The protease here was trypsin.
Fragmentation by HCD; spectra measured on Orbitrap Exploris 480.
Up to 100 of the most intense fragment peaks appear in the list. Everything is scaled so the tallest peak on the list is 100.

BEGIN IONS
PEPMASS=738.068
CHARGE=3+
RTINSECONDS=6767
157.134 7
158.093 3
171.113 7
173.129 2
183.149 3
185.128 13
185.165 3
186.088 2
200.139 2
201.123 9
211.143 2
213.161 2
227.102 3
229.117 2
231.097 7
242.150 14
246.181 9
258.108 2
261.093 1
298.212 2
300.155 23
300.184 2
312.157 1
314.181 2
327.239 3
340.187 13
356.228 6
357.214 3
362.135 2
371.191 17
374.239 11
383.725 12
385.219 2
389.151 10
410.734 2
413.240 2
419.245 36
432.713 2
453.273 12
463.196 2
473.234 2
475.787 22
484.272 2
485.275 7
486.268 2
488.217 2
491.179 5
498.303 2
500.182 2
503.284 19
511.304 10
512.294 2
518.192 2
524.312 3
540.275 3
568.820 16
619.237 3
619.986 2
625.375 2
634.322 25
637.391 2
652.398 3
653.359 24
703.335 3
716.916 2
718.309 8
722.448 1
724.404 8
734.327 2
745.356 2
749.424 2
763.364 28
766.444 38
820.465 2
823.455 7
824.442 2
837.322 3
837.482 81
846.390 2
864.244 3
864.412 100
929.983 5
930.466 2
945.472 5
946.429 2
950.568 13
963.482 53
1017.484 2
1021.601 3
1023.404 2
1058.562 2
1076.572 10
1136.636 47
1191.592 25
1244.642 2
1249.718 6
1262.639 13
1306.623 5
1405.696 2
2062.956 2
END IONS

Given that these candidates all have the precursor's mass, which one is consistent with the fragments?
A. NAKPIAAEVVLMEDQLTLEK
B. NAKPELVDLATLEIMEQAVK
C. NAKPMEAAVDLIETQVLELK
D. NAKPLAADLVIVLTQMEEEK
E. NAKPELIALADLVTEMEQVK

Candidate E.

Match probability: 99%
Labelled peaks:
y7: 864.412
b8: 837.482
y8: 963.482
b11: 1136.636
b7: 766.444
b8^2+: 419.245
y6: 763.364
y10: 1191.592
y5: 634.322
b6: 653.359
int LAD: 300.155
b9^2+: 475.787
y4: 503.284
int ALAD: 371.191
b11^2+: 568.820
int PEL: 340.187
int IA: 185.128
y11: 1262.639
b9: 950.568
int PELI: 453.273
b7^2+: 383.725
y3: 374.239
b10^2+: 511.304
y9: 1076.572
int MEQ: 389.151
int VT: 201.123
y2: 246.181
int IA-CO: 157.134
int TE: 231.097
y4-H2O: 485.275
b12: 1249.718
y3-H2O: 356.228
int TEME: 491.179
y8-H2O: 945.472
b10: 1021.601
y3-NH3: 357.214
a2: 158.093
b5: 540.275
int LV-CO: 185.165
int PE: 227.102
int DL: 229.117
b2: 186.088
int TEM: 362.135
b8-NH3: 820.465
b3: 314.181
int PELIAL: 637.391
y6-H2O: 745.356
y9-H2O: 1058.562
y7-H2O: 846.390
int EQ: 258.108
int MEQV: 488.217
int LV: 213.161
y7^2+: 432.713
b8-NH3^2+: 410.734
int AK: 200.139
int EMEQ: 518.192
int VT-CO: 173.129
b7-NH3: 749.424
int LADL: 413.240
y8-H2O^2+: 473.234
int LIA: 298.212